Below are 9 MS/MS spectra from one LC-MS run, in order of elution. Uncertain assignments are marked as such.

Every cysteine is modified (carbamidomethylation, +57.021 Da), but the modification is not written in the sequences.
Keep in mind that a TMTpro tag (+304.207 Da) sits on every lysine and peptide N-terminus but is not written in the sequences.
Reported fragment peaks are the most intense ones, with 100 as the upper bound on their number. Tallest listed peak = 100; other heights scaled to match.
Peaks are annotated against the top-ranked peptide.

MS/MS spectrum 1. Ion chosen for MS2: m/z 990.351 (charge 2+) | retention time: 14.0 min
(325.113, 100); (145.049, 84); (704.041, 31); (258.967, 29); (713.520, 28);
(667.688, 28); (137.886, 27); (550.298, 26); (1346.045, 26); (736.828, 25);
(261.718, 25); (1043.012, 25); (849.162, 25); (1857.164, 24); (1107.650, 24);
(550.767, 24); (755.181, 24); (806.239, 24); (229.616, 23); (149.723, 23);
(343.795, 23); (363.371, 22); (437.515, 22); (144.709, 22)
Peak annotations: none made
Putative peptide: none found

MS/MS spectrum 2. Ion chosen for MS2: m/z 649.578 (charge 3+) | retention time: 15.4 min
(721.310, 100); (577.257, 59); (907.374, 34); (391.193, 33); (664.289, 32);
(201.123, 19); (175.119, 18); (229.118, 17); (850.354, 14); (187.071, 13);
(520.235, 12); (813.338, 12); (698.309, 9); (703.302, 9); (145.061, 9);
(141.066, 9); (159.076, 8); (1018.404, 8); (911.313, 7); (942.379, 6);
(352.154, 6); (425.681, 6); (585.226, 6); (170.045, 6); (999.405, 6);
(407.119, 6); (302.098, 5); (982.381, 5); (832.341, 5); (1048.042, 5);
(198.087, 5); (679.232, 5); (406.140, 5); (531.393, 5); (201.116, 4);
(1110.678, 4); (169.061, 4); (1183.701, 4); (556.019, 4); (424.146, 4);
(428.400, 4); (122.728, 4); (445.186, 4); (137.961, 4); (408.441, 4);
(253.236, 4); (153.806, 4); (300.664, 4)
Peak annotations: none made
Putative peptide: none found

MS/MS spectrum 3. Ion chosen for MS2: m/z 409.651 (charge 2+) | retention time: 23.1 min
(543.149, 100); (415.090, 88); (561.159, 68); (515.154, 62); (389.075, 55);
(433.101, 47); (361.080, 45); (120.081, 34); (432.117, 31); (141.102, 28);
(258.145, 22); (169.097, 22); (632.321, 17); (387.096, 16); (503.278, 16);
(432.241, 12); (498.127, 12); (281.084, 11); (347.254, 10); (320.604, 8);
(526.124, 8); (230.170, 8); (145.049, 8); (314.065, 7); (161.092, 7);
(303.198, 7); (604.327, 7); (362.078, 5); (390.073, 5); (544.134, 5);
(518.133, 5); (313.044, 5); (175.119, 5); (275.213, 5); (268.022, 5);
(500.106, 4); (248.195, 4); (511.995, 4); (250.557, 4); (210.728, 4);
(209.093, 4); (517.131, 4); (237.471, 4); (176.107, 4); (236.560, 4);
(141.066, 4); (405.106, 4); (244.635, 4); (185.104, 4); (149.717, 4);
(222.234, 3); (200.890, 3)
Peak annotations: none made
Putative peptide: unidentified

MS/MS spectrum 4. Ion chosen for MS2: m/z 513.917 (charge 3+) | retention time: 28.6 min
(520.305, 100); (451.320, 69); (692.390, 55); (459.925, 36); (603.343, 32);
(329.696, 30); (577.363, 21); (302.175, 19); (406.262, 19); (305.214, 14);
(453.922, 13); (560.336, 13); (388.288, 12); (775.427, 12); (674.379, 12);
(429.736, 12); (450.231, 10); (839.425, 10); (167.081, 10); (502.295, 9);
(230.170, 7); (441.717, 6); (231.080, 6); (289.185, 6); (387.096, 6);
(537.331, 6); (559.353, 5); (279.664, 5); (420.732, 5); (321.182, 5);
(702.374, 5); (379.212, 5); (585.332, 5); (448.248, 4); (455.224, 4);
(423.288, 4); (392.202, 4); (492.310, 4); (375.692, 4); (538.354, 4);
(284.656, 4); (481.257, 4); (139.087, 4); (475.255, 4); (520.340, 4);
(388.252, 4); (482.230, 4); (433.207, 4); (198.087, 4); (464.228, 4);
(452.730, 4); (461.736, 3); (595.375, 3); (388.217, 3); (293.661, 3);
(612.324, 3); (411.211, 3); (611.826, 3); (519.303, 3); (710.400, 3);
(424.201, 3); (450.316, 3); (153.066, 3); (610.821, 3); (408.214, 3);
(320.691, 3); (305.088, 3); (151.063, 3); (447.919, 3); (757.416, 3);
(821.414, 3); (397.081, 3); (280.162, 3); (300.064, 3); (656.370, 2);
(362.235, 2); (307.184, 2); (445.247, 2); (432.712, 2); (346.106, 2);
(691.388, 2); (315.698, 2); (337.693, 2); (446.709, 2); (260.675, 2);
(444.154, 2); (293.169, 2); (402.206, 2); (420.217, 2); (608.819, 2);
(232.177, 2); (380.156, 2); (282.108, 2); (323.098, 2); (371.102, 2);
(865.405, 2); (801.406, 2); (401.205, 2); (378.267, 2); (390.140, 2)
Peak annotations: 451.320 = y(1) +K; 362.235 = b(1) +G; 865.405 = b(5); 520.340 = y(2)-H3PO4; 260.675 = y(2)-H3PO4++; 577.363 = y(3)-H3PO4; 289.185 = y(3)-H3PO4++; 692.390 = y(4)-H3PO4; 481.257 = p-H3PO4+++; 305.214 = intact tag
Putative peptide: GVECDGS(ph)K (fairly high, 85%)

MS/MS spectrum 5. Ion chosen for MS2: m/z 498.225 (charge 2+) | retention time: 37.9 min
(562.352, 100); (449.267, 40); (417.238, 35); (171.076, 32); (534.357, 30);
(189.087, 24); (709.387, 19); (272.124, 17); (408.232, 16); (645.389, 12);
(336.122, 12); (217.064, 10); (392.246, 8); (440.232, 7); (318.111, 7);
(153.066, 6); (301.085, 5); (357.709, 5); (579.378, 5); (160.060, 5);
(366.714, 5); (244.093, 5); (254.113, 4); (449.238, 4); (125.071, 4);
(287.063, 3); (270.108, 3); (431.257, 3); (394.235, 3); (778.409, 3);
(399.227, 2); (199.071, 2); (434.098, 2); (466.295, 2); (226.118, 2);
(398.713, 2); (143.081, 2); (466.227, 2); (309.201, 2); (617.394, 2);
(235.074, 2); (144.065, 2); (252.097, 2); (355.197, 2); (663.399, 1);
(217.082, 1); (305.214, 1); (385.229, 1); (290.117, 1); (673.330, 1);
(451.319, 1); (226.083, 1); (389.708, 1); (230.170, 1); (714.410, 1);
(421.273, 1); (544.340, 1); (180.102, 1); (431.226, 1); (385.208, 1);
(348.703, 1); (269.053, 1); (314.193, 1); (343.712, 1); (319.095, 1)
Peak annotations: none made
Putative peptide: unknown

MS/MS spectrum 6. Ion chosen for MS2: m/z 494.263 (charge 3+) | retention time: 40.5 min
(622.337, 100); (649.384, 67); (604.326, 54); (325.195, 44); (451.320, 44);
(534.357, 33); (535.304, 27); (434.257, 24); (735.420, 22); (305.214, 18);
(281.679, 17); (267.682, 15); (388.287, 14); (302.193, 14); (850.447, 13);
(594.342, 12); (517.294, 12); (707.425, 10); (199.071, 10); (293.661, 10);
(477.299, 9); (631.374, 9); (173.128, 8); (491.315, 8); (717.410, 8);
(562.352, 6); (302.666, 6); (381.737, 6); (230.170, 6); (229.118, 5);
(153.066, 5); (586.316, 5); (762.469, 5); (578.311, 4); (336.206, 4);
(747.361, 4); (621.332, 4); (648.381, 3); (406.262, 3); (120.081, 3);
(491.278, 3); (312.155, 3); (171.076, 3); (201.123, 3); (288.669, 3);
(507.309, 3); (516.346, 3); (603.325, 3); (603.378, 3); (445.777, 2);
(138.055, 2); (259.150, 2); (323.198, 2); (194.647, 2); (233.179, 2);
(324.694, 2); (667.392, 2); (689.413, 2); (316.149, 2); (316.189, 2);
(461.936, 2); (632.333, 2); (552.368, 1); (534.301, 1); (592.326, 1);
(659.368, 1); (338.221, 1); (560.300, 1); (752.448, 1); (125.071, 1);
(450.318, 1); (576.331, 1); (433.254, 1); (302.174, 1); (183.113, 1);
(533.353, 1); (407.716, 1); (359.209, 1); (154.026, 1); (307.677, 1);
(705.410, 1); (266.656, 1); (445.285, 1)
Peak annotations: 451.320 = y(1) +K; 632.333 = y(2) +T(ph); 747.361 = y(3) +D; 603.378 = b(3) +LGQ; 534.357 = y(2)-H3PO4; 267.682 = y(2)-H3PO4++; 649.384 = y(3)-H3PO4; 325.195 = y(3)-H3PO4++; 305.214 = intact tag
Putative peptide: LGQMDT(ph)K (low, 45%)

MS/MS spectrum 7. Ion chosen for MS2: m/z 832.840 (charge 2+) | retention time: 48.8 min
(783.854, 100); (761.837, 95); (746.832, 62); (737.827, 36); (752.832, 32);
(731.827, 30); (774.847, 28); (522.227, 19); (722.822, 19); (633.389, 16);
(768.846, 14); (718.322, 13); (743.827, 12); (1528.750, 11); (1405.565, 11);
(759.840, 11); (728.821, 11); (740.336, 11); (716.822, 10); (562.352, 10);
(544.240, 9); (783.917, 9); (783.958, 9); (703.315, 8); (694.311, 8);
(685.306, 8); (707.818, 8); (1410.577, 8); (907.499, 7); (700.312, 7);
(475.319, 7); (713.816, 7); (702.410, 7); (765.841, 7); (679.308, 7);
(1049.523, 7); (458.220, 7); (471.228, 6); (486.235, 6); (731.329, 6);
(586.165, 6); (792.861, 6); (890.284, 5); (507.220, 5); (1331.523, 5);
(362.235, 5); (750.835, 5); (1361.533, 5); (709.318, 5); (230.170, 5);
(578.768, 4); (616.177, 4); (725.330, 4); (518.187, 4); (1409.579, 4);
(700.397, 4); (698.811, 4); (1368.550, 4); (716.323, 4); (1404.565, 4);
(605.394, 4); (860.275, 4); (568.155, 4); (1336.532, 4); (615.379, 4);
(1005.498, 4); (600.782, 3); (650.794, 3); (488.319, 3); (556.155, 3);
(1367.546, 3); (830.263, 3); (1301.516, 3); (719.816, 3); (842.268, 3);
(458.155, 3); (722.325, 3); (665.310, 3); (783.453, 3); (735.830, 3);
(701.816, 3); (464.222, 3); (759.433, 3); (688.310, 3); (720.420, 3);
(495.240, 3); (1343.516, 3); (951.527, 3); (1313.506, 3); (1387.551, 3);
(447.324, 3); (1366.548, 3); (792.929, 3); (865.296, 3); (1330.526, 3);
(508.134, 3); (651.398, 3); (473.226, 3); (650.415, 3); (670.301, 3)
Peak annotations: none made
Putative peptide: no confident match

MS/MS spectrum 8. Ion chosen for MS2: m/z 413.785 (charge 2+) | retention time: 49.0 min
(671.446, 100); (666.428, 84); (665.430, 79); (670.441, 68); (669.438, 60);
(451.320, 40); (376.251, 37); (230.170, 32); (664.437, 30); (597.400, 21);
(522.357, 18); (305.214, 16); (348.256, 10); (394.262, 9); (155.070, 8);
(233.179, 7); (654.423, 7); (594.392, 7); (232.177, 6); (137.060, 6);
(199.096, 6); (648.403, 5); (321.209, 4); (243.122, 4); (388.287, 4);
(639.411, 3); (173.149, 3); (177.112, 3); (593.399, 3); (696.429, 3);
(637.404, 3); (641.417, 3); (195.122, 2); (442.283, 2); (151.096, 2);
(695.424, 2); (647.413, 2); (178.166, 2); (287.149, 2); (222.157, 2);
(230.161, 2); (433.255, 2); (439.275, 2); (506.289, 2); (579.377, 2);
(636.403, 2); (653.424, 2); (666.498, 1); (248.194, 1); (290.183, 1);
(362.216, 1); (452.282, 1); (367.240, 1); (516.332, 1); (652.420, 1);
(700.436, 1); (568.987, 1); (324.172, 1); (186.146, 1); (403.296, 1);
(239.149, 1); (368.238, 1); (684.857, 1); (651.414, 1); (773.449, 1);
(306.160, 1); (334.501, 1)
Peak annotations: none made
Putative peptide: none found

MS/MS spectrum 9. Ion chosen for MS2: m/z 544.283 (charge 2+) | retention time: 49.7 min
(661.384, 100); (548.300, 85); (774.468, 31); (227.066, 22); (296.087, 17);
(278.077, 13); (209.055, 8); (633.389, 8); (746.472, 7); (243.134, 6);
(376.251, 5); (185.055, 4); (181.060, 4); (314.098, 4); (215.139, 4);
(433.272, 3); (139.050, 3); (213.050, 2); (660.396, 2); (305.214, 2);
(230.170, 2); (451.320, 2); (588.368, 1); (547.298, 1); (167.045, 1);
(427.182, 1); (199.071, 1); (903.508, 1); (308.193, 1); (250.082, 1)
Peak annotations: none made
Putative peptide: not identified

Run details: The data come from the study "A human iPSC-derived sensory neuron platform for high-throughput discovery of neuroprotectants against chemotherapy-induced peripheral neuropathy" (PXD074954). Sampled organism(s): Homo sapiens. Conditions of this sample: run type: fraction series; extract: Fe-NTA phosphopeptide enrichment; fraction: 2. The peptides come from proteins digested with trypsin. Fragmentation was carried out by HCD, with Orbitrap Ascend as the instrument.